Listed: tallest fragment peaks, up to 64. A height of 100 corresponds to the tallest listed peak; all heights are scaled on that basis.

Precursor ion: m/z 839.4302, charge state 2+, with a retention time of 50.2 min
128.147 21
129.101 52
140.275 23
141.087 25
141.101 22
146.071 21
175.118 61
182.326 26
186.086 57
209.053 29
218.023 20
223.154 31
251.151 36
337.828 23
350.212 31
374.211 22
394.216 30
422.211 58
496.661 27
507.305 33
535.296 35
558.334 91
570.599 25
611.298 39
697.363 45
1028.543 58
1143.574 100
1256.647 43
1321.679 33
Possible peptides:
#1 GQVHLDQGAVDALAQR, firm
Elemental formula: C70H116N24O24 | Error: -8.1 ppm | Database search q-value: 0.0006
Assignments:
- 175.118: y1 +R
- 374.211: y3 +AQ
- 558.334: y5 +AL
- 1028.543: y10
- 1143.574: y11 +D
- 1256.647: y12 +L
- 697.363: y13²⁺ +H
- 186.086: b2 +GQ
- 422.211: b4 +VH
- 535.296: b5 +L
- 394.216: a4
- 507.305: a5
- 223.154: int. HL-CO
- 251.151: int. HL

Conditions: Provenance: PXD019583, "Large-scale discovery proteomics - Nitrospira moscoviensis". Source organism: Nitrospira moscoviensis. Sample conditions: run type: fraction series; strain: M-1; genome: NZ_CP011801.1; material: cells; medium: NOB mineral salts medium with nitrite; setting: membrane bioreactor, steady state; extract: soluble protein fraction, high pH reversed-phase fractionated; fraction: high pH fraction 3. Peptides were generated by digestion with trypsin. The instrument was Q Exactive.